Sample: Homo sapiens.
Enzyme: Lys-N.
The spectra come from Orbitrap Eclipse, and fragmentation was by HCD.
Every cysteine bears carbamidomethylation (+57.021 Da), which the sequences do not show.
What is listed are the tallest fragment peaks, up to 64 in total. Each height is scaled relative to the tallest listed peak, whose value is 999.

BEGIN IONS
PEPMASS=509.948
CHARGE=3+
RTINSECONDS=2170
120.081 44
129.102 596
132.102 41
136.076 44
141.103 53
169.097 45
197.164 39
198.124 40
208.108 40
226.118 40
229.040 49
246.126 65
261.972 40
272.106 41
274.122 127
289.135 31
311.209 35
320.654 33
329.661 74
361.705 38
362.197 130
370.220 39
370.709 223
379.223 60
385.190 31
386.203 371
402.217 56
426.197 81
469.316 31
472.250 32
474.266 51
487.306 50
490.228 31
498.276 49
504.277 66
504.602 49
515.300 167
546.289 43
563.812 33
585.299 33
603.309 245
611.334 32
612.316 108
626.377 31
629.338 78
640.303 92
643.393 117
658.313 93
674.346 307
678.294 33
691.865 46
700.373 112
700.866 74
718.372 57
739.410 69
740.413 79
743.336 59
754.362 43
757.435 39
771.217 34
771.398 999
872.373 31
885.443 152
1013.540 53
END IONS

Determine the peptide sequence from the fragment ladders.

The precursor sits at m/z 509.948 with charge 3+, so the neutral mass is 1526.822 Da.

For the y series, read from the C-terminus and start from water plus a proton (19.018):
y1 132.102: +113.084 = L/I
y? 474.266: +342.164 = a gap that may be R + W (this step gives no order)
y? 603.309: +129.043 = E
y? 674.346: +71.037 = A
y? 771.398: +97.052 = P
y? 885.443: +114.045 = N
y? 1013.540: +128.097 = K
Mass difference, last y ion to MH+: 514.29 = a gap (residues unknown)

The b ladder begins at 1.007 (a proton) and is read from the N-terminus:
b2 289.135: +288.128 = a gap that may be C(+57.02) + K (this step gives no order)
b3 402.217: +113.082 = L/I
b4 515.300: +113.083 = L/I
b5 643.393: +128.093 = K
b6 757.435: +114.042 = N

Together the steps give (288.128 Da)LLKNPAE(342.164 Da)L, with each open stretch written as its mass. Mass does not tell L from I, so L stands for either.

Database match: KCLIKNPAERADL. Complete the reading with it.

288.128 Da is KC(+57.02), whose residues add up to 288.126.
342.164 Da is RAD, whose residues add up to 342.165.
Whole peptide: calculated 1526.824 Da, measured 1526.822.

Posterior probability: 0.99
Peak labels: 132.102 (y1); 141.103 (internal PA-CO); 169.097 (internal PA); 246.126 (internal CL-CO); 272.106 (b2-NH3); 274.122 (internal CL); 289.135 (b2); 370.220 (b6-H2O 2+); 370.709 (b6-NH3 2+); 379.223 (b6 2+); 385.190 (b3-NH3); 386.203 (y7 2+); 402.217 (b3); 469.316 (internal LIKN); 474.266 (y4); 487.306 (a4); 498.276 (b4-NH3); 504.277 (parent-NH3 3+); 515.300 (b4); 563.812 (y10 2+); 585.299 (y5-H2O); 603.309 (y5); 626.377 (b5-NH3); 640.303 (internal PAERAD); 643.393 (b5); 674.346 (y6); 691.865 (y12-NH3 2+); 700.373 (y12 2+); 740.413 (b6-NH3); 754.362 (y7-NH3); 757.435 (b6); 771.398 (y7); 885.443 (y8); 1013.540 (y9)